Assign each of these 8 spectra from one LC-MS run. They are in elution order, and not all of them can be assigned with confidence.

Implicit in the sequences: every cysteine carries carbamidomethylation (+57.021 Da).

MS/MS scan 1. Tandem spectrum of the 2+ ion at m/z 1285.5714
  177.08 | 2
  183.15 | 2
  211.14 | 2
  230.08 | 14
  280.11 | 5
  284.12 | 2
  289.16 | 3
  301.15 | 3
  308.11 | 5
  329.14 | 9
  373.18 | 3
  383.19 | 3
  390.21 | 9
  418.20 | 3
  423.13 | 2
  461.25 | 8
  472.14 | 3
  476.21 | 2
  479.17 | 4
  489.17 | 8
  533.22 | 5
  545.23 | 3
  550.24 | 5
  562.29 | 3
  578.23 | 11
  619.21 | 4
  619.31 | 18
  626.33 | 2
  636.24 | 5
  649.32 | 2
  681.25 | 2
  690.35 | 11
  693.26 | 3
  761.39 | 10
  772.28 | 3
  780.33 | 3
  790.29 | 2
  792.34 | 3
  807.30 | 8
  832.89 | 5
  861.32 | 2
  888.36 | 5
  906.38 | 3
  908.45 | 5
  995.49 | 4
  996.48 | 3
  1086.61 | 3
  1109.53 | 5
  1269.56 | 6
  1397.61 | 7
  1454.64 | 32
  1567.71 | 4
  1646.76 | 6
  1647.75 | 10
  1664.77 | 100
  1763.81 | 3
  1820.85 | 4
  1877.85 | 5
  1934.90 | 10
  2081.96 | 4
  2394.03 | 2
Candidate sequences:
1. NN(+0.98)VCFGGGVPIGGACNSFAAGTATNR, 60%
2. N(+0.98)NVCFGGGVPIGGACNSFAAGTATNR, 40%
The site of the modification is ambiguous.
Protein's organism: Nitrospira moscoviensis
What each peak is for the leading candidate: internal-PI-CO = 183.15 | internal-PI = 211.14 | b2 = 230.08 | internal-CF-CO = 280.11 | y2 = 289.16 | a3 = 301.15 | internal-CF = 308.11 | b3 = 329.14 | y3-NH3 = 373.18 | y3 = 390.21 | y4 = 461.25 | b4-NH3 = 472.14 | b4 = 489.17 | y5 = 562.29 | b5-NH3 = 619.21 | y6 = 619.31 | b5 = 636.24 | y7 = 690.35 | b6 = 693.26 | y8 = 761.39 | b8 = 807.30 | y17++ = 832.89 | b9-H2O = 888.36 | b9 = 906.38 | y9 = 908.45 | y10 = 995.49 | y11 = 1109.53 | y12 = 1269.56 | y14 = 1397.61 | y15 = 1454.64 | y16 = 1567.71 | y17-H2O = 1646.76 | y17-NH3 = 1647.75 | y17 = 1664.77 | y18 = 1763.81 | y19 = 1820.85 | y20 = 1877.85 | y21 = 1934.90 | y22 = 2081.96

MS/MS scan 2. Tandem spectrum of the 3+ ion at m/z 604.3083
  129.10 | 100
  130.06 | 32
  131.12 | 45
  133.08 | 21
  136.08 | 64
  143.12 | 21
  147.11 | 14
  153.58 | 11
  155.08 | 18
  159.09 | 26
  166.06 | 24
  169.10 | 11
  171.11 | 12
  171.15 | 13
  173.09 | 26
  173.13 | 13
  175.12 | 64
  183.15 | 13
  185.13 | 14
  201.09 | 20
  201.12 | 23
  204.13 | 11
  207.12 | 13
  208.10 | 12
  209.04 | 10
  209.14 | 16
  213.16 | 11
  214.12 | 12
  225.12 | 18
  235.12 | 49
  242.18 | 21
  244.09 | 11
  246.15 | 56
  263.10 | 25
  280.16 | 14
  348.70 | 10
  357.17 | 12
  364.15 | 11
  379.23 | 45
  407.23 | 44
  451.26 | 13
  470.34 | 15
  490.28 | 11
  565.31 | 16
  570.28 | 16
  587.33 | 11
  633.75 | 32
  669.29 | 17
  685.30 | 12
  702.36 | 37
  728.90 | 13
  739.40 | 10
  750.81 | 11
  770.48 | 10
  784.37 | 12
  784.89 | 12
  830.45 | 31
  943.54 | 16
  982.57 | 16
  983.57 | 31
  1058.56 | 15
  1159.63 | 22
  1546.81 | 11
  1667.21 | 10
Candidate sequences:
1. LQDFFTDLKVPMEAR selected as M+1, 99%
Elemental formula: C82H128N20O24S; Protein's organism: Nitrospira moscoviensis; Residues whose order the peaks leave open: L1-Q2, F4-T6, V10-E13
What each peak is: y1 = 175.12 | b2-NH3 = 225.12 | y2 = 246.15 | b3 = 357.17 | internal-FTD = 364.15 | y6 = 702.36 | y13++ = 784.89 | y7 = 830.45 | y8 = 943.54 | y9 = 1058.56

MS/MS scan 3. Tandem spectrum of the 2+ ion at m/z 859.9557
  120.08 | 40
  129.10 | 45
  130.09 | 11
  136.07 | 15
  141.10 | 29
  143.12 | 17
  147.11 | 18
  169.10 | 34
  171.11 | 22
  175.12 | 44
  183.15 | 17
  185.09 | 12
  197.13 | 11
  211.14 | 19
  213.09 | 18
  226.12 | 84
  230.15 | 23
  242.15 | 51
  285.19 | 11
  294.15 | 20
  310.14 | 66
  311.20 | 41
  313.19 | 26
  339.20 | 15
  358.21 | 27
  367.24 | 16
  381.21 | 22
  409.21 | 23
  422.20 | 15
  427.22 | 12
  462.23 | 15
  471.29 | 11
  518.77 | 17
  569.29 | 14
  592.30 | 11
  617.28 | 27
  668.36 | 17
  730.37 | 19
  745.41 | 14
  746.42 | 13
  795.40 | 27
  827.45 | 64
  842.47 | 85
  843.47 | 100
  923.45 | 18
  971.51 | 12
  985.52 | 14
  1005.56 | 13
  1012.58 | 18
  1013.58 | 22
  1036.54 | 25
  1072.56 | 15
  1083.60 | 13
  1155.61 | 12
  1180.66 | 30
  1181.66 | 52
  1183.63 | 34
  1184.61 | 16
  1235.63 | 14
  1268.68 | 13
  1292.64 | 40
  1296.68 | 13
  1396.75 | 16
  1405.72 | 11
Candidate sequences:
1. GIAALGYTLQLPTEDR selected as M+1, 99%
Elemental formula: C76H124N20O25; Protein's organism: Nitrospira moscoviensis; Residues whose order the peaks leave open: G1-I2, L9-Q10, P12-D15
What each peak is: imm(Y) = 136.07 | a2 = 143.12 | b2 = 171.11 | y1 = 175.12 | b3 = 242.15 | a4 = 285.19 | b4 = 313.19 | internal-QLP = 339.20 | y5 = 617.28 | y6 = 730.37 | b9-H2O = 842.47 | b9-H2O iso1 = 843.47 | y8 = 971.51 | y9 = 1072.56 | b12-H2O = 1180.66 | b12-H2O iso1 = 1181.66 | y10 = 1235.63 | y11 = 1292.64 | y12 = 1405.72

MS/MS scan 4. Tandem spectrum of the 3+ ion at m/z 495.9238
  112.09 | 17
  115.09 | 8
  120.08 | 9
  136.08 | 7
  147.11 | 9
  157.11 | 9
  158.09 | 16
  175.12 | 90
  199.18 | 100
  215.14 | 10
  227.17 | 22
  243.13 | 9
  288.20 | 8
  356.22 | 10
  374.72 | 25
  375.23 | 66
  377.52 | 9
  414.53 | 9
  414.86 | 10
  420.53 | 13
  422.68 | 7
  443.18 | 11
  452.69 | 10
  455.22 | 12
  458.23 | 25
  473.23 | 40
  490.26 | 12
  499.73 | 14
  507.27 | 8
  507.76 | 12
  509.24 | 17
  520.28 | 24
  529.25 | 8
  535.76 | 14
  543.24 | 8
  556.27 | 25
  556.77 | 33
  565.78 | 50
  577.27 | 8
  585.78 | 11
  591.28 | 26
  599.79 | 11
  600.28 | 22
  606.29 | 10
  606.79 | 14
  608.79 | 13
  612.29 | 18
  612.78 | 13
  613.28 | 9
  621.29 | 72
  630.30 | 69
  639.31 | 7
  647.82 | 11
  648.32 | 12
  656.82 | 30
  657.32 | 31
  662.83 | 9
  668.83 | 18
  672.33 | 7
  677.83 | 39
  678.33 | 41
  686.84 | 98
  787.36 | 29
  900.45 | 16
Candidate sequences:
1. LLEIIGVYGDSLR, carrying a calcium ion in place of two protons (+37.947 Da) at an undetermined site, 90%
Protein's organism: Nitrospira moscoviensis
What each peak is: imm(R-NH3) = 112.09 | imm(Y) = 136.08 | y1-H2O = 157.11 | y1-NH3 = 158.09 | y1 = 175.12 | a2 = 199.18 | internal-LE-CO = 215.14 | b2 = 227.17 | internal-LE = 243.13 | y2 = 288.20 | b3 = 356.22 | y3 = 375.23 | y10+++ = 377.52 | y11+++ = 420.53 | y8++ = 452.69 | y12+++ = 458.23 | y9++ = 509.24 | y10-H2O++ = 556.77 | y10++ = 565.78 | y11-H2O++ = 621.29 | y11++ = 630.30 | y12-H2O++ = 677.83 | y12-NH3++ = 678.33 | y12++ = 686.84

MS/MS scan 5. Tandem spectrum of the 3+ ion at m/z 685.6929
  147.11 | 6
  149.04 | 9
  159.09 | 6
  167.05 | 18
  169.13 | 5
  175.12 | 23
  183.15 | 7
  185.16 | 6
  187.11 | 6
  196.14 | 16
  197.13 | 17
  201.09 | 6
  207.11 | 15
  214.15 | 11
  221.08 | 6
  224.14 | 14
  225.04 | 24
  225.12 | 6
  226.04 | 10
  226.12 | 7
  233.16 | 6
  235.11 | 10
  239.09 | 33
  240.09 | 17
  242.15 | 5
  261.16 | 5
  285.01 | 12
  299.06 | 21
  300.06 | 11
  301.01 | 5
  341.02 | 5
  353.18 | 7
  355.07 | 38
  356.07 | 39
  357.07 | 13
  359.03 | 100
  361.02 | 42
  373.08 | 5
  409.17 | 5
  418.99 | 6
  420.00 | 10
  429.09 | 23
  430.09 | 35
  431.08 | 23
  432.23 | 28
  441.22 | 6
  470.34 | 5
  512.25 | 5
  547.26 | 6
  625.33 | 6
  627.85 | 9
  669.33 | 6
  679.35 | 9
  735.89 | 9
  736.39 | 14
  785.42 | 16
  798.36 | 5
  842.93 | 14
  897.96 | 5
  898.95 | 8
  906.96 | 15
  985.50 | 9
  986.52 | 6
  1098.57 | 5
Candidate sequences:
1. QLQDVTDRLPEIVDWAR selected as M+1, 99%
Elemental formula: C90H144N26O29; Protein's organism: Nitrospira moscoviensis; Residues whose order the peaks leave open: Q1-L2, T6-D7, R8-L9, P10-V13, W15-A16
What each peak is: imm(W) = 159.09 | y1 = 175.12 | a2 = 214.15 | b2-H2O = 224.14 | b2-NH3 = 225.12 | b2 = 242.15 | b3-NH3 = 353.18 | y3 = 432.23 | y4 = 547.26 | y10++ = 627.85 | precursor-H2O+++ = 679.35 | y12++ = 735.89 | y12++ iso1 = 736.39 | y13++ = 785.42 | y14++ = 842.93 | y15-H2O++ = 897.96 | y15++ = 906.96 | y8 = 985.50

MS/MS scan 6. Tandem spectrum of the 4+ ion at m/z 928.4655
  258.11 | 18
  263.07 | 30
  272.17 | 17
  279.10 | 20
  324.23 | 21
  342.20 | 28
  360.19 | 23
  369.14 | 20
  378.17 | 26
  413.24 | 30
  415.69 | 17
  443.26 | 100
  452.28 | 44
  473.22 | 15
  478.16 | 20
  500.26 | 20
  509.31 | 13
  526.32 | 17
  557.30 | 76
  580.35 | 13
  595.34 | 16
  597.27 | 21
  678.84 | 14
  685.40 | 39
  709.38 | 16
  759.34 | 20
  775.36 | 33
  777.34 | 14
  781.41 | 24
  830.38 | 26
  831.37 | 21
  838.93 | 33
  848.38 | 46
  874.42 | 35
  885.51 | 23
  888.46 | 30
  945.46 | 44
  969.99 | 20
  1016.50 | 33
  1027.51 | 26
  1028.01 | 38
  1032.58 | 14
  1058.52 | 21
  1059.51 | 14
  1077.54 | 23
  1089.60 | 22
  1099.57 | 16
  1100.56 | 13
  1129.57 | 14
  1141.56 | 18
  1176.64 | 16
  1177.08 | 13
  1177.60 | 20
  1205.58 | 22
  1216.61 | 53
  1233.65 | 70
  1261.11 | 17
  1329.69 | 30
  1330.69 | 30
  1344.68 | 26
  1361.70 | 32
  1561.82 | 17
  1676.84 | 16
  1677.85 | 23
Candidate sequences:
1. VIM(+15.99)DSQSAPLLQGAEVDYVDSLQGSGFSIKNPQAK selected as M+2, 99%
Elemental formula: C161H258N42O56S; Protein's organism: Nitrospira moscoviensis; Residues whose order the peaks leave open: V1-M3, D4-S7, P9-L10, L11-Q12, E15-V16, S21-L22, S28-I29, P32-K35
What each peak is: internal-GAE = 258.11 | internal-M(+15.99)D = 263.07 | internal-DY = 279.10 | internal-PLL = 324.23 | b3 = 360.19 | internal-VDY = 378.17 | y4 = 443.26 | internal-PLLQ = 452.28 | internal-M(+15.99)DSQ = 478.16 | internal-PLLQG = 509.31 | y5 = 557.30 | internal-PLLQGA = 580.35 | y6 = 685.40 | b7-H2O = 759.34 | b7 = 777.34 | y15++ = 781.41 | b8-H2O = 830.38 | y16++ = 838.93 | b8 = 848.38 | y8 = 885.51 | y17++ = 888.46 | y18++ = 969.99 | y19++ = 1027.51 | y19++ iso1 = 1028.01 | y9 = 1032.58 | b10 = 1058.52 | y10 = 1089.60 | y21++ = 1141.56 | y11 = 1176.64 | y22++ = 1177.08 | y23++ = 1205.58 | y12-NH3 = 1216.61 | y12 = 1233.65 | y24-NH3++ = 1261.11 | y13-NH3 = 1344.68 | y13 = 1361.70 | y15 = 1561.82 | y16 = 1676.84 | y16 iso1 = 1677.85

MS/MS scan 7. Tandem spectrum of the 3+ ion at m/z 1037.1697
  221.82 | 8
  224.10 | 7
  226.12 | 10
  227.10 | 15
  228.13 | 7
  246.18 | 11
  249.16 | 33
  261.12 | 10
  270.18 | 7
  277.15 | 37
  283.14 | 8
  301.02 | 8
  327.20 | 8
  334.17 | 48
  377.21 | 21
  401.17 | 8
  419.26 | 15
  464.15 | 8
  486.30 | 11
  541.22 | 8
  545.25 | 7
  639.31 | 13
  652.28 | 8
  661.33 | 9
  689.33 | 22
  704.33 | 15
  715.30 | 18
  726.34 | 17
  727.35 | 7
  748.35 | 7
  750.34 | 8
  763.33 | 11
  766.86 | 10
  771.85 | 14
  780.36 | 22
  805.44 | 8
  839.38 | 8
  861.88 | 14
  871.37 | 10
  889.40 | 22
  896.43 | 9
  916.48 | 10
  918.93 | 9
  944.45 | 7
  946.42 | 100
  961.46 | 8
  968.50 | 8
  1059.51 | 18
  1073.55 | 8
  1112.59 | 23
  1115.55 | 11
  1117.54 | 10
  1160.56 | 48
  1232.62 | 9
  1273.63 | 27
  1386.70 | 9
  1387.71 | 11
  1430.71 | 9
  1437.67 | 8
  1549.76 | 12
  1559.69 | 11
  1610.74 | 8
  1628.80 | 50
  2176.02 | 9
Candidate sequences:
1. YNSRPAPGTGDTDNLYLITLGYSFDTTR selected as M+1, 90%
Elemental formula: C137H206N36O47; Protein's organism: Nitrospira moscoviensis; Residues whose order the peaks leave open: Y1-R4, P5-A6, P7-T9, G10-L15, F24-D25, T26-R28
What each peak is: internal-APG = 226.12 | internal-NL = 228.13 | internal-LY-CO = 249.16 | b4++ = 261.12 | internal-LY = 277.15 | internal-LGY = 334.17 | y3 = 377.21 | y5 = 639.31 | a6 = 661.33 | b6 = 689.33 | b14-NH3++ = 715.30 | y6 = 726.34 | y13-NH3++ = 766.86 | b15-NH3++ = 771.85 | b15++ = 780.36 | b16++ = 861.88 | y7 = 889.40 | b9 = 944.45 | y8 = 946.42 | y9 = 1059.51 | y10 = 1160.56 | y11 = 1273.63 | y12 = 1386.70 | y12 iso1 = 1387.71 | y13 = 1549.76 | b15 = 1559.69

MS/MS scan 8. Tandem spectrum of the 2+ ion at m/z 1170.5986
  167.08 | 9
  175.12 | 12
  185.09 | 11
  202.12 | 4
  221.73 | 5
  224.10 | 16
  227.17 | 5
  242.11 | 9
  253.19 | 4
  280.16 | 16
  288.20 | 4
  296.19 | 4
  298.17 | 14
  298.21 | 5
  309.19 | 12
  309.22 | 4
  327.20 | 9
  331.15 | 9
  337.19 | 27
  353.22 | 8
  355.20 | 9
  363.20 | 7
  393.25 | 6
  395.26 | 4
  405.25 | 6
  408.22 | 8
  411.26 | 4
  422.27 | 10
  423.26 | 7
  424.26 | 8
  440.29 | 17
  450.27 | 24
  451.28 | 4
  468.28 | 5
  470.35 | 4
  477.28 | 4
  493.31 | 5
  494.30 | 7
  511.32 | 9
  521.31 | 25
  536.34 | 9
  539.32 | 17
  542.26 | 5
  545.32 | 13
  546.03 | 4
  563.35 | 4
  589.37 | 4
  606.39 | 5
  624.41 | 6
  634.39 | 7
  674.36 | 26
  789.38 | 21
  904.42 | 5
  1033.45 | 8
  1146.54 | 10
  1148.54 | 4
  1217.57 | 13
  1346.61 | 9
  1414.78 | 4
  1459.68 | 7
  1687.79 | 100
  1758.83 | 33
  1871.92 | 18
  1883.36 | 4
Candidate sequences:
1. IGPSILAPMLEALEDDEWAIR selected as M+1, 99%
Elemental formula: C105H167N25O33S; Protein's organism: Nitrospira moscoviensis; Residues whose order the peaks leave open: I1-S4, P8-M9, W18-A19
What each peak is: internal-PS-H2O = 167.08 | y1 = 175.12 | internal-PS = 185.09 | internal-GPS-H2O = 224.10 | internal-IL = 227.17 | internal-GPS = 242.11 | internal-PSI-H2O = 280.16 | y2 = 288.20 | internal-PSI = 298.17 | internal-ILA = 298.21 | a4 = 327.20 | b4-H2O = 337.19 | b4 = 355.20 | internal-ILAP = 395.26 | internal-PSIL = 411.26 | a5 = 440.29 | b5-H2O = 450.27 | b5 = 468.28 | internal-PMLEA = 542.26 | y4 = 545.32 | b6-H2O = 563.35 | b7-H2O = 634.39 | y5 = 674.36 | y6 = 789.38 | y7 = 904.42 | y8 = 1033.45 | y9 = 1146.54 | y10 = 1217.57 | y11 = 1346.61 | y12 = 1459.68 | y14 = 1687.79 | y15 = 1758.83 | y16 = 1871.92

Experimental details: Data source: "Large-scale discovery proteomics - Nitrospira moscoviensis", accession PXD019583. The sample analysed here came from Nitrospira moscoviensis. Recorded for this sample: run type: fraction series; strain: M-1; genome: NZ_CP011801.1; material: cells; medium: NOB mineral salts medium with nitrite; setting: membrane bioreactor, steady state; extract: soluble protein fraction, high pH reversed-phase fractionated; fraction: high pH fraction 6. Digest: trypsin. Data acquired on Q Exactive.